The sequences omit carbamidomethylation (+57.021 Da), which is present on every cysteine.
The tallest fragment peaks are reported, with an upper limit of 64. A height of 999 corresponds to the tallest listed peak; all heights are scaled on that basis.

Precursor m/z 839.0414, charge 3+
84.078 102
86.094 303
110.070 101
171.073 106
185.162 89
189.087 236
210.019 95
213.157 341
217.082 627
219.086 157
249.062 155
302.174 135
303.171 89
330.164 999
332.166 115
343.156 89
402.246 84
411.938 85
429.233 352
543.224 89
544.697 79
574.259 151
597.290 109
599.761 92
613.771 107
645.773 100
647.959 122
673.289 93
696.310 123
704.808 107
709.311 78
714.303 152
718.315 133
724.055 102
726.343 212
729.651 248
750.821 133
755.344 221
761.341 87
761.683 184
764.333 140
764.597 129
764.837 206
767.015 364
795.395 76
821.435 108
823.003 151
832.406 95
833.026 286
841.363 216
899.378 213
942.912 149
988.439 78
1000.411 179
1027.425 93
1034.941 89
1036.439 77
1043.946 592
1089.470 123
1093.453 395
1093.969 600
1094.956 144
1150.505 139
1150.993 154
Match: SELVSDSGHTFEHTFDETGTYR 99%
Modifications: none | Chemical formula: C108H155N29O41 | Monoisotopic mass: 2514.0935 Da | Backbone bonds with an ion: 12 of 21 | Observed mass: 2514.102 Da | Order not shown by the fragments: S1-E2, G8-E12, T18-R22
Identified fragments: imm L/I 86.094 | imm H 110.070 | int. LV-CO 185.162 | a2 189.087 | int. LV 213.157 | b2 217.082 | a3 302.174 | b3 330.164 | b4 429.233 | y5 597.290 | y10^2 613.771 | b13-H2O^2 704.808 | y6-NH3 709.311 | b7 718.315 | y6 726.343 | b14-H2O^2 755.344 | b14^2 764.333 | b14^2 13C 764.837 | prec-H2O^3 833.026 | y7 841.363 | y15^2 899.378 | y16^2 942.912 | y8 988.439 | y17^2 1000.411 | y18-H2O^2 1034.941 | y18^2 1043.946 | y9 1089.470 | y19^2 1093.453

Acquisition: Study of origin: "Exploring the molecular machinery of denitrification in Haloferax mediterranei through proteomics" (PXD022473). The sample under study is from Haloferax mediterranei ATCC 33500. Experimental condition: strain: R-4 (ATCC 33500); material: membrane fraction (detergent micelles); genotype: wild type; treatment: anaerobic with 50 mM nitrate (denitrifying); time: 6 days anaerobic incubation; medium: 20% salt water with 0.5% yeast extract; extract: Triton X-100 solubilised membrane proteins; method: reversed-phase peptide LC, positive ESI QTOF, Auto MS/MS. The sample was digested using trypsin. Dissociation method: CID.